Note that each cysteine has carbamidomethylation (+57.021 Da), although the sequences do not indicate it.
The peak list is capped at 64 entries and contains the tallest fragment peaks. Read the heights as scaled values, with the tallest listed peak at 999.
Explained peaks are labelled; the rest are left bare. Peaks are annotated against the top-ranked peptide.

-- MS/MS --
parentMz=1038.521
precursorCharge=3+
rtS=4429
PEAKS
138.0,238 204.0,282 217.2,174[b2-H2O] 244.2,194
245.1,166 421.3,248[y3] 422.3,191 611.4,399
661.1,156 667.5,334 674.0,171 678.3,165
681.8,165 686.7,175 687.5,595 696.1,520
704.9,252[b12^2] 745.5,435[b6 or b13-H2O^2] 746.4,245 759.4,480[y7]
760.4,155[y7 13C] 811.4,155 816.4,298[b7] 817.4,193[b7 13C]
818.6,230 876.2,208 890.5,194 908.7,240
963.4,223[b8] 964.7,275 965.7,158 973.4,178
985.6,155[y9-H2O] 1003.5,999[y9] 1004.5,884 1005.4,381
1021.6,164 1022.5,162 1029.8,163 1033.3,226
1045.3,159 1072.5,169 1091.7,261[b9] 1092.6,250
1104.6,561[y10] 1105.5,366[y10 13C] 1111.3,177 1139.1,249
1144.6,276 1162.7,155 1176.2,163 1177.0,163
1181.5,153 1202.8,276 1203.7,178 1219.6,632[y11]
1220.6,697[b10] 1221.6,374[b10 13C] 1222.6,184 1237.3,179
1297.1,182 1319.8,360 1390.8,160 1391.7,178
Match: HPPVQWAFQETSVESAVDTPFPAGIFVR at M+1
Posterior probability: 0.75
Alternative assignments: HPPVQWAFQ(+0.98)ETSVESAVDTPFPAGIFVR, 0.05
Either deamidation, or the instrument picked a heavier isotope.
Precursor neutral mass: 3112.541 Da (M+1 peak)

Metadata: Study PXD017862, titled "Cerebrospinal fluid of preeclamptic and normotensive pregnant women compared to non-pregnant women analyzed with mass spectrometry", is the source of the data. The sample was sourced from Homo sapiens. Experimental condition: material: cerebrospinal fluid; clinical group: non-pregnant. The protease used was trypsin. Run on Orbitrap Fusion Lumos, fragmented with HCD. MS2 resolution: low (0.5 m/z tolerance).